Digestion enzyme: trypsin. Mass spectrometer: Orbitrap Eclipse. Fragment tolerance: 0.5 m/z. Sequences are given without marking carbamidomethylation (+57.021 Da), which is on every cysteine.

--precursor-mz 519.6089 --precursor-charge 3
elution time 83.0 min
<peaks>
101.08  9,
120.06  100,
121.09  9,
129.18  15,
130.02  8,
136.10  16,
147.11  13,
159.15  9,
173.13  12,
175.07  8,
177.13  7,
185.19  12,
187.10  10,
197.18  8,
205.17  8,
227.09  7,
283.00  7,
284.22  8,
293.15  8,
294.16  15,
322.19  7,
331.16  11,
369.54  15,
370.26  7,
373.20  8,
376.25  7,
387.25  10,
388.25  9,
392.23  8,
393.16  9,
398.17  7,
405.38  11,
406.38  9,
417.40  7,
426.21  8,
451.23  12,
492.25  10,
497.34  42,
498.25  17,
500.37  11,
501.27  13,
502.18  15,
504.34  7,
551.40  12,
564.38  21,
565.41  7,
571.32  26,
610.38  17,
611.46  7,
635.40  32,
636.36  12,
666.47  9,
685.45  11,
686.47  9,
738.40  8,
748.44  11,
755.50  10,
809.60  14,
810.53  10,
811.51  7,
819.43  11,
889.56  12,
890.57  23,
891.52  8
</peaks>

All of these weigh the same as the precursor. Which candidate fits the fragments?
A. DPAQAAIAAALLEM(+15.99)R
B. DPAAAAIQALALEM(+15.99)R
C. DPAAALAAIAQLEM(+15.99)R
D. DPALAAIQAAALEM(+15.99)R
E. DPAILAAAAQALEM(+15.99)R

B fits best. b and y ions matched in the spectrum: 12 for A, 14 for B, 8 for C, 7 for D and 8 for E.

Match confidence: firm
Annotation:
- y1, 175.07
- y2, 322.19
- y3, 451.23
- y4, 564.38
- y5, 635.40
- y6, 748.44
- y7, 819.43
- b3, 284.22
- b5, 426.21
- b7, 610.38
- b8, 738.40
- b9, 809.60
- b9^2, 405.38
- a2, 185.19
- b6 or b11^2, 497.34
- y4 iso1, 565.41
- b7 iso1, 611.46
- y5 iso1, 636.36
- b9 iso1, 810.53